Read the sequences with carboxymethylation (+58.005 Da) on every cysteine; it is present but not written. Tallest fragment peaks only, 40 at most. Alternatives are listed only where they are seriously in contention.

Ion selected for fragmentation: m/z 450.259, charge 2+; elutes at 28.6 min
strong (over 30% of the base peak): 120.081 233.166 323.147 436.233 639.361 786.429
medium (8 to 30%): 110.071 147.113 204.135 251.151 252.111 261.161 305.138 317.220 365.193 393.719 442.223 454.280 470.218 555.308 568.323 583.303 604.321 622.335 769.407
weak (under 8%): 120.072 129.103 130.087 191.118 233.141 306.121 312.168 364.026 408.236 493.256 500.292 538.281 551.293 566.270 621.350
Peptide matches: {"LFANHLGK": 0.99}
Mods: none
Formula: C42H66N12O10
Monoisotopic mass: 898.5025 Da
Explained intensity: 86%
Backbone bonds with an ion: 7 of 7
Neutral mass: 898.503 Da
Identified fragments: 110.071 imm. H, 120.081 imm. F, 129.103 y1-H2O, 130.087 y1-NH3, 147.113 y1, 204.135 y2, 233.166 a2, 251.151 int HL, 252.111 int NH, 261.161 b2, 317.220 y3, 323.147 int ANH, 365.193 int NHL, 393.719 y7++, 436.233 int ANHL, 454.280 y4, 470.218 int FANH, 551.293 y5-NH3, 555.308 a5, 566.270 b5-NH3, 568.323 y5, 583.303 b5, 622.335 y6-NH3, 639.361 y6, 769.407 y7-NH3, 786.429 y7

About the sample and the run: The sample was obtained from Mytilus edulis. The protein sample was treated with trypsin for digestion. Spectra from Orbitrap Fusion.